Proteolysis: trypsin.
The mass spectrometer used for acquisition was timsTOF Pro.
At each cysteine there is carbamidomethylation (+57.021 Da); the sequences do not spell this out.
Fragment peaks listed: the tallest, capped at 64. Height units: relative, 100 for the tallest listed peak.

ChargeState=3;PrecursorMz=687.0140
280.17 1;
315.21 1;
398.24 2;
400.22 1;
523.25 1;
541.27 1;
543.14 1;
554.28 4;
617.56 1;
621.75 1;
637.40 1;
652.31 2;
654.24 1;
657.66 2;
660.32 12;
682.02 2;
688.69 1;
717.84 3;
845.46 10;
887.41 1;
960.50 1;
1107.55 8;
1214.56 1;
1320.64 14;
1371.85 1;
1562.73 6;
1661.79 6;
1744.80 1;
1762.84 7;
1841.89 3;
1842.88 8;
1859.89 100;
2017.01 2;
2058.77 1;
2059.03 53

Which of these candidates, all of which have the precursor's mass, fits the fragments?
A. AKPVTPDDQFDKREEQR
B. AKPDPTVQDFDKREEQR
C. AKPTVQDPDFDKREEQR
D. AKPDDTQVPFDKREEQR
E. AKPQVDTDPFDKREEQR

Answer: C
b and y ions that find a matching peak: 8 for A, 7 for B, 12 for C, 7 for D and 8 for E.

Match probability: 99%
Peaks accounted for:
280.17: b3-NH3
398.24: b4
541.27: b10-H2O²⁺
554.28: y8²⁺
660.32: y10²⁺
717.84: y11²⁺
845.46: y6
960.50: y7
1107.55: y8
1214.56: b11
1562.73: y12
1661.79: y13
1762.84: y14
1841.89: y15-H2O
1842.88: y15-NH3
1859.89: y15
2059.03: p